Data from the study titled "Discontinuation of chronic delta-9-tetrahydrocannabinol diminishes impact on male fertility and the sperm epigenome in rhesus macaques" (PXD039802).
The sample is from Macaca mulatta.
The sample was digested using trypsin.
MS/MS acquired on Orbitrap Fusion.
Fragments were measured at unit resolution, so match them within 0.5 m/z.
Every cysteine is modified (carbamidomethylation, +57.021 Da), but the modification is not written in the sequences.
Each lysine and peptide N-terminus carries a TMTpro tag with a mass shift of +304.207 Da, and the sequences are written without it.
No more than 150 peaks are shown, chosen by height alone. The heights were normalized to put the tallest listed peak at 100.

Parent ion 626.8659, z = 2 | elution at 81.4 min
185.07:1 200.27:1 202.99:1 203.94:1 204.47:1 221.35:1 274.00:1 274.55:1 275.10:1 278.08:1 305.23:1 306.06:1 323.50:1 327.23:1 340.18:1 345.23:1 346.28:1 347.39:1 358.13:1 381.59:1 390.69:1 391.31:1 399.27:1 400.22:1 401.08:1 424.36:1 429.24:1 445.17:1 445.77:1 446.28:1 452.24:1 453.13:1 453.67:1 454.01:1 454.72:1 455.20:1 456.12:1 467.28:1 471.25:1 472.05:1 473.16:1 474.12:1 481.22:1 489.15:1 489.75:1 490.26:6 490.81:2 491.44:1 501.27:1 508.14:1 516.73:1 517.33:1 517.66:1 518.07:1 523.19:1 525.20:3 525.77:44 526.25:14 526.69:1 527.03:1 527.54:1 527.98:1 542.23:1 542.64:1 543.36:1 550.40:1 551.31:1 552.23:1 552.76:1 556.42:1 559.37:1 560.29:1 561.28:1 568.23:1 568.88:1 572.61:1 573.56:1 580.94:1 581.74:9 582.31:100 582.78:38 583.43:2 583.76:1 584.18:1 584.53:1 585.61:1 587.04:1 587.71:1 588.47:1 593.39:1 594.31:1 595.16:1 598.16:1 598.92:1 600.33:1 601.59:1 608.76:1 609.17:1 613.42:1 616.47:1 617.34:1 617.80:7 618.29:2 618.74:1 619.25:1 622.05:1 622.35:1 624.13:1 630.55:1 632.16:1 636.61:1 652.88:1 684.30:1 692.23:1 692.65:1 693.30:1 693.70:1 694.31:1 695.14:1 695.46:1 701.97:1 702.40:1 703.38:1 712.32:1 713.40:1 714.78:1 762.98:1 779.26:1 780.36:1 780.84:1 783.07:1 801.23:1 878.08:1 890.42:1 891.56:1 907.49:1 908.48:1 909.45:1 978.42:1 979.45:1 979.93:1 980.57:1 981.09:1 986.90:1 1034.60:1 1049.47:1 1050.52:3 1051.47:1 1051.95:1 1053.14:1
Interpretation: FVAASQAALA
ID confidence: 0.90
Modifications: only the fixed ones
Intensity explained: 4%
Order taken from the database: F1-A8, L9-A10
Matched peaks: 617.80: precursor-H2O 2+ | 1050.52: b8 | 1051.47: b8 iso1